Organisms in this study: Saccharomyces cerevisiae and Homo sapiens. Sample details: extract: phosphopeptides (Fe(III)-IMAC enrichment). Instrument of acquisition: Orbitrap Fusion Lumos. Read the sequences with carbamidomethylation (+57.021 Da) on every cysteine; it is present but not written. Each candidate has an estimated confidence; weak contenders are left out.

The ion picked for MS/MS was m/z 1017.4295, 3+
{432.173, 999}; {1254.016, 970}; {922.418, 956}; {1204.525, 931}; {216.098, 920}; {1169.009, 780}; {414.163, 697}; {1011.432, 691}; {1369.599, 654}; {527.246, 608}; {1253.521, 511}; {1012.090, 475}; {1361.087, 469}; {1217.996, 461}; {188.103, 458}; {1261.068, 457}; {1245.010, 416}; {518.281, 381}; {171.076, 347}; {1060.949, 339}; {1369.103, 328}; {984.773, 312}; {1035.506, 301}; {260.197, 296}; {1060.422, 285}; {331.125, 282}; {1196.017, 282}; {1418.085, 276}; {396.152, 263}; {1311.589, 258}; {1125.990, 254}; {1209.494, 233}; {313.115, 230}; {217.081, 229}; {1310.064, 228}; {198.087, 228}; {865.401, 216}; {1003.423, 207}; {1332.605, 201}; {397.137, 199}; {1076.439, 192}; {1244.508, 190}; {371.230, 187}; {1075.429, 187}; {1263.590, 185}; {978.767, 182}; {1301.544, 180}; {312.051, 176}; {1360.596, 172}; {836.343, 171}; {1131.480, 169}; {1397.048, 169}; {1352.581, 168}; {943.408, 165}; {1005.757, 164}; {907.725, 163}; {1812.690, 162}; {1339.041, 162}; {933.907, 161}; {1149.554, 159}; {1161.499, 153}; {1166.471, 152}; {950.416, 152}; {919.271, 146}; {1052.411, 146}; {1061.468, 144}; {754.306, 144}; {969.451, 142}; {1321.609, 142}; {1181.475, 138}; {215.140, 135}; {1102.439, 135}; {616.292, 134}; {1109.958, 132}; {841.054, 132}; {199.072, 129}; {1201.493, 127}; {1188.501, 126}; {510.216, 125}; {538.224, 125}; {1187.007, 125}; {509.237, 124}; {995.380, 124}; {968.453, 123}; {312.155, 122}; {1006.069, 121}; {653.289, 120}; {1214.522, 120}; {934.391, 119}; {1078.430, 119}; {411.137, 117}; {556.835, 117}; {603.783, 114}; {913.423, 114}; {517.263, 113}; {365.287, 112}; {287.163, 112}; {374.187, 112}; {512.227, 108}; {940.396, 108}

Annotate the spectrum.
* 432.173 = b4
* 1254.016 = y22²⁺+i
* 922.418 = y8
* 1204.525 = y22-H3PO4²⁺
* 216.098 = b2
* 1169.009 = y21-H3PO4²⁺
* 414.163 = b4-H2O
* 1011.432 = prec-H2O³⁺
* 1369.599 = b13
* 527.246 = b5-H2O
* 1253.521 = y22²⁺
* 1361.087 = y24²⁺+i
* 1217.996 = y21²⁺
* 188.103 = a2
* 1261.068 = y23-H3PO4²⁺
* 1245.010 = y22-NH3²⁺
* 518.281 = y4
* 1369.103 = y25-H3PO4²⁺
* 984.773 = prec-H3PO4³⁺
* 1035.506 = y9
* 260.197 = y2
* 1060.422 = y18²⁺
* 331.125 = b3
* 1418.085 = y25²⁺
* 1311.589 = y24-H3PO4²⁺
* 1209.494 = y21-NH3²⁺
* 313.115 = b3-H2O
* 217.081 = int TD
* 1310.064 = y23²⁺
* 198.087 = b2-H2O
* 865.401 = y7
* 1332.605 = y12-H3PO4
* 1244.508 = y22-H2O²⁺
* 371.230 = y3-H2O
* 1263.590 = y11
* 1301.544 = y23-NH3²⁺
* 1360.596 = y24²⁺
* 1352.581 = b13-NH3
* 1149.554 = y10
* 215.140 = int TI
* 616.292 = b6
* 1109.958 = y19²⁺
* 199.072 = b2-NH3
* 913.423 = b9-H2O

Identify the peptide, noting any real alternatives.
NTDTIASEVHEGDNHS(ph)NNLGSMEEEIK
Reliability: 0.99

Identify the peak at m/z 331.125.
The peak at m/z 331.125 is assigned to b3, which represents the first 3 residues (NTD), charge 1+.

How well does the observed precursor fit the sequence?
With a calculated m/z of 1017.4275, the error comes to +1.9 ppm.